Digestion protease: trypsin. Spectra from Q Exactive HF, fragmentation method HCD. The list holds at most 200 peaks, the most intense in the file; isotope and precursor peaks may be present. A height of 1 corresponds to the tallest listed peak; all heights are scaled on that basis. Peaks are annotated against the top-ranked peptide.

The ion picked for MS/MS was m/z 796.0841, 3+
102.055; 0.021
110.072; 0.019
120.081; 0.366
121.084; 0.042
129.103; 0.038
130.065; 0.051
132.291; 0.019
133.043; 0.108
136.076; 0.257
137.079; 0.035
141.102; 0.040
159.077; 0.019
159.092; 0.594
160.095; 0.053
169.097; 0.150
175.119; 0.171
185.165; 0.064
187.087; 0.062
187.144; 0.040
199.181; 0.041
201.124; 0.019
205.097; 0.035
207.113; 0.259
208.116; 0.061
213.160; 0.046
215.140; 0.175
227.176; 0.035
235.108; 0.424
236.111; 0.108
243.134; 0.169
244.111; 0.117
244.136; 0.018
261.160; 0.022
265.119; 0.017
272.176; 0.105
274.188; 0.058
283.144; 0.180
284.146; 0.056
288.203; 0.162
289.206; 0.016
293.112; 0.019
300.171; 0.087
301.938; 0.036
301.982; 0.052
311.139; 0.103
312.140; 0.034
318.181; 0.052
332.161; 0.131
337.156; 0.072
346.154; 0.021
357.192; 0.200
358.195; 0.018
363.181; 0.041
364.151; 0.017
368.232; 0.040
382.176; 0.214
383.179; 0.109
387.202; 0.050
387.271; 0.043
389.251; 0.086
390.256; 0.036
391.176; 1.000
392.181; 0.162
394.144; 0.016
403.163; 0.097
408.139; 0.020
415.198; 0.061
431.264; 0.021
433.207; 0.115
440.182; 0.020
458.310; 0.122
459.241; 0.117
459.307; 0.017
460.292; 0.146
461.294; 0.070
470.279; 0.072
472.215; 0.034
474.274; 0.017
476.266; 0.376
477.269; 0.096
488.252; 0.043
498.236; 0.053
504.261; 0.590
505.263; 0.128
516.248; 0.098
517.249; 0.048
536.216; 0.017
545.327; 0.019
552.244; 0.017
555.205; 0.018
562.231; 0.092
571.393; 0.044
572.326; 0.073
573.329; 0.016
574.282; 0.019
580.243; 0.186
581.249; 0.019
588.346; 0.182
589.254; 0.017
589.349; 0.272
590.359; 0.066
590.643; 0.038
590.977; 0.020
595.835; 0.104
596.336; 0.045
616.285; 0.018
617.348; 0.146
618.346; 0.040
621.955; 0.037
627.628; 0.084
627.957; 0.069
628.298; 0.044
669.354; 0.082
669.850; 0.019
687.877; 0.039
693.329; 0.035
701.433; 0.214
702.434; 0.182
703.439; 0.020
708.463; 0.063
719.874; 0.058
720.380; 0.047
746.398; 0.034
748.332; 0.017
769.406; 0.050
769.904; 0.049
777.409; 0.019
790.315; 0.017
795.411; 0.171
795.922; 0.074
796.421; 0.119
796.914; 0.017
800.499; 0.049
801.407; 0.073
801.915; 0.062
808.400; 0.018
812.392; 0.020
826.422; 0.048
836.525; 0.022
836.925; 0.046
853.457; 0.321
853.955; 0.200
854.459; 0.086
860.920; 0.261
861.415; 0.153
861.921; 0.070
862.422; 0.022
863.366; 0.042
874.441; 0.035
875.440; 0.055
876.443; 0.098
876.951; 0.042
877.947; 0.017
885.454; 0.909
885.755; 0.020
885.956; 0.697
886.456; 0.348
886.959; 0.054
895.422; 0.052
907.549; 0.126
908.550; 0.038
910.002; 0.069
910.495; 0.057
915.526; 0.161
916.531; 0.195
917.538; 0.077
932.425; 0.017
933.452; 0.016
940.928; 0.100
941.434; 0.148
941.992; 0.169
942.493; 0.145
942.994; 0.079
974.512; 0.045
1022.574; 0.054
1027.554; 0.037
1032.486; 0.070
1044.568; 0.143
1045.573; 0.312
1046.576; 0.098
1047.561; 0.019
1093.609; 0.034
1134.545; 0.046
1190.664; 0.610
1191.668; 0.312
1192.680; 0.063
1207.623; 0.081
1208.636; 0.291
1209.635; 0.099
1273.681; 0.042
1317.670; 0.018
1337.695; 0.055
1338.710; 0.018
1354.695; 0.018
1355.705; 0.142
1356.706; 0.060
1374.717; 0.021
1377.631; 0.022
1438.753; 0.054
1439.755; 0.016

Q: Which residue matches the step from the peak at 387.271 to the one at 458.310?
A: A residue mass of 71.037, that of alanine (A), matches the observed gap of 71.039.

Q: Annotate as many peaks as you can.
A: b3 (391.176) | y16^2 (885.454) | y16^2 iso1 (885.956) | y11 (1190.664) | Imm-W (159.092) | b4 (504.261) | a4 (476.266) | Imm-F (120.081) | y16^2 iso2 (886.456) | y16-CH4SO^2 (853.457) | y11 iso1 (1191.668) | a5 (589.349) | Imm-Y (136.076) | y16-CH4SO^2 iso1 (853.955) | int(GWI) (357.192) | int(PAYTM(+15.99)) (580.243) | y1 (175.119) | y17^2 (941.992) | y2 (288.203) | b3 iso1 (392.181) | int(PA) (169.097) | b5 (617.348) | y17^2 iso1 (942.493) | int(PAY) (332.161) | b4 iso1 (505.263) | y8 (907.549) | y4 (458.310) | int(PAYT) (433.207) | int(WI-CO) (272.176) | y11^2 (595.835) | y16-H2O^2 (876.443) | a4 iso1 (477.269) | int(WI) (300.171) | y16-CH4SO^2 iso2 (854.459) | y12^2 (669.354) | y17^2 iso2 (942.994) | y14^2 (801.407) | int(GWII) (470.279) | y17-CH4SO^2 (910.002) | int(VL-CO) (185.165) | y11 iso2 (1192.680) | y14^2 iso1 (801.915) | b2-H2O (187.087) | y13^2 (719.874) | y12 (1337.695) | y13 (1438.753) | y9 (1022.574) | y16^2 iso3 (886.959) | Imm-W iso1 (160.095) | y14-CH4SO^2 (769.406) | y14-CH4SO^2 iso1 (769.904) | y13^2 iso1 (720.380) | int(VL) (213.160) | y15^2 (836.925) | y11^2 iso1 (596.336) | y5 (571.393) | y3 (387.271) | y16-H2O^2 iso1 (876.951) | Imm-F iso1 (121.084) | int(II-CO) (199.181) | a3 (363.181) | int(PA-CO) (141.102) | b5 iso1 (618.346) | y13-CH4SO^2 (687.877) | y8 iso1 (908.550) | b2 (205.097) | Imm-Y iso1 (137.079) | int(II) (227.176) | y10 (1093.609) | y12^2 iso1 (669.850) | int(PAYTM(+15.99)) iso1 (581.249) | Imm-H (110.072) | int(GWI) iso1 (358.195) | int(YT) (265.119) | y13 iso1 (1439.755) | y2 iso1 (289.206)

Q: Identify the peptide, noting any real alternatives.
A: FGWIIPAYTM(+15.99)PADAQHIAVLR (prob. 99%)
Probable second peptide in the scan: AYFYEDVLQATIR (2+, m/z 794.90): b2 (235.108) | b3 (382.176) | y3 (389.251) | y5 (588.346) | y6 (701.433) | y7 (800.499) | y8 (915.526) | y9 (1044.568) | y11 (1354.695)